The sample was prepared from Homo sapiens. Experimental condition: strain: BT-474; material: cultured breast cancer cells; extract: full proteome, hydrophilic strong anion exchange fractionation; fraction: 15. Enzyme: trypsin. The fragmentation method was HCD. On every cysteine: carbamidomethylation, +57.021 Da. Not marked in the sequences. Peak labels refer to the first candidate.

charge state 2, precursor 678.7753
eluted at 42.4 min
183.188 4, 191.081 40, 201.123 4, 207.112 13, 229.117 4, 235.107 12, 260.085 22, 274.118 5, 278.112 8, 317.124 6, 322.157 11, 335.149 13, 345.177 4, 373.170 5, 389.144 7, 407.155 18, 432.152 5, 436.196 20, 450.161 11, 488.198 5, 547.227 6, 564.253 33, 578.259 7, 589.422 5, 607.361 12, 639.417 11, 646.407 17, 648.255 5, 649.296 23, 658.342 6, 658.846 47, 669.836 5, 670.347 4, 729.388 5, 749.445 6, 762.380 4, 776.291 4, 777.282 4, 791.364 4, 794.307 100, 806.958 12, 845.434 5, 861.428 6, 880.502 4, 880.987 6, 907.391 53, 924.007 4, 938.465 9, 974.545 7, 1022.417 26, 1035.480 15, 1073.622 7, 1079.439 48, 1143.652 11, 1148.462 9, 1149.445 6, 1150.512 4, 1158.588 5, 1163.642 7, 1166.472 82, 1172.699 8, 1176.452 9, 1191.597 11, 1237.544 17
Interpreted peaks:
y6	794.31
y10	1166.47
y7	907.39
y9	1079.44
b1	191.08
y4	564.25
internal SGD	260.09
y3	436.20
y2	335.15
b4	450.16
y10-H2O	1148.46
b2	278.11
y6-NH3++	389.14
b3-H2O	317.12
y4-NH3	547.23
y10-NH3	1149.45
internal SGDL	373.17
b4-H2O	432.15
y6-H2O	776.29
y6-NH3	777.28
internal DL	229.12
internal DL-CO	201.12
Call: [+43.0058]-FSGDLDDQTCR - confident, 99%
Precursor error: -3.8 ppm
Cleavages seen: 7 of 10
Species: Homo sapiens
Observed mass: 1355.536 Da
Stretches of unproven order: G3-D4, C10-R11